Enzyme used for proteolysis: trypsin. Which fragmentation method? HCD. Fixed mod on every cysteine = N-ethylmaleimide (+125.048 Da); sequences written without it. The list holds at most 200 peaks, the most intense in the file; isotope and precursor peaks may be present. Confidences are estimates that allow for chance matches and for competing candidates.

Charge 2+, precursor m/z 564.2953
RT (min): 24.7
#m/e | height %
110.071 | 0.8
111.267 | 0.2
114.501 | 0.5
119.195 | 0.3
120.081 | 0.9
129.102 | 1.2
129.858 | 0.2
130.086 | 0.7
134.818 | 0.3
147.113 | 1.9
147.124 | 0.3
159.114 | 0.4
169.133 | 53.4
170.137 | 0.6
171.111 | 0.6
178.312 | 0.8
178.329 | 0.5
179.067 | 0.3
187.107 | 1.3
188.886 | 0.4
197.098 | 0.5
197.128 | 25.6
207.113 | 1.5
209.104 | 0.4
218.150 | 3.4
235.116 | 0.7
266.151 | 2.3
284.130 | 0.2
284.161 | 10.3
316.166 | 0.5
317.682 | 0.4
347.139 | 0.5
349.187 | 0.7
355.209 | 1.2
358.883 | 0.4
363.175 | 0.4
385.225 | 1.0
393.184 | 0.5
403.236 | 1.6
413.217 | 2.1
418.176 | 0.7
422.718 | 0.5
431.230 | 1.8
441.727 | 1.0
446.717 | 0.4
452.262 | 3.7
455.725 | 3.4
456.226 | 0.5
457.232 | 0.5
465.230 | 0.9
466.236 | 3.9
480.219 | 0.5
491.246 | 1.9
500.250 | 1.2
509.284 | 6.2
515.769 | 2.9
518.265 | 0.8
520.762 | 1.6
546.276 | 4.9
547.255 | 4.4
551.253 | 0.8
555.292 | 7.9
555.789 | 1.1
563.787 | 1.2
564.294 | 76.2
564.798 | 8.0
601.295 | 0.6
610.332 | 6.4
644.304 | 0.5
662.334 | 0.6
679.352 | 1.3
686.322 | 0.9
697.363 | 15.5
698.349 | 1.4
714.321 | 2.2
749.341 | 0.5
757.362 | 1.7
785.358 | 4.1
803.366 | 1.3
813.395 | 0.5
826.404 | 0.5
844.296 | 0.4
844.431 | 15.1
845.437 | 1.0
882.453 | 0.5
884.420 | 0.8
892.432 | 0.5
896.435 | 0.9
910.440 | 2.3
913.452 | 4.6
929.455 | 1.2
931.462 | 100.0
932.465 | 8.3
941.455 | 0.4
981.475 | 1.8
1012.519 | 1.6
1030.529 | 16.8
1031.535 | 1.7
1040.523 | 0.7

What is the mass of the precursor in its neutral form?
In daltons, 1126.576, from (m/z − 1.00728) × 2.

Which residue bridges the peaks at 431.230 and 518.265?
The gap is 87.035, which matches serine (S), residue mass 87.032.

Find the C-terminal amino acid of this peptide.
K, lysine.

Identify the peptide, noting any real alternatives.
PVSFSTGPHAK [0.99]

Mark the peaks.
imm H 110.071, imm F 120.081, y(1)-H2O+ 129.102, y(1)-NH3+ 130.086, y(1)+ 147.113, int(VS-CO) 159.114, a(2)+ 169.133, a(2)+ M+1 170.137, int(VS) 187.107, b(2)+ 197.128, int(HA) 209.104, y(2)+ 218.150, b(3)-H2O+ 266.151, b(3)+ 284.161, y(7)++ 349.187, y(3)+ 355.209, int(GPHA) 363.175, a(4)+ 403.236, b(4)-H2O+ 413.217, y(8)++ 422.718, b(4)+ 431.230, b(9)-H2O++ 446.717, y(4)+ 452.262, b(9)++ 455.725, b(9)++ M+1 456.226, y(9)-H2O++ 457.232, y(9)++ 466.236, b(10)++ 491.246, b(5)-H2O+ 500.250, y(5)+ 509.284, y(10)++ 515.769, b(5)+ 518.265, parent-H2O++ 555.292, parent-H2O++ M+1 555.789, parent++ 564.294, parent++ M+1 564.798, b(6)-H2O+ 601.295, y(6)+ 610.332, y(7)-H2O+ 679.352, y(7)+ 697.363, y(8)+ 844.431, y(8)+ M+1 845.437, a(9)+ 882.453, b(9)-H2O+ 892.432, b(9)+ 910.440, y(9)-H2O+ 913.452, y(9)+ 931.462, y(9)+ M+1 932.465, b(10)+ 981.475, y(10)-H2O+ 1012.519, y(10)+ 1030.529, y(10)+ M+1 1031.535

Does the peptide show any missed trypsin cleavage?
None.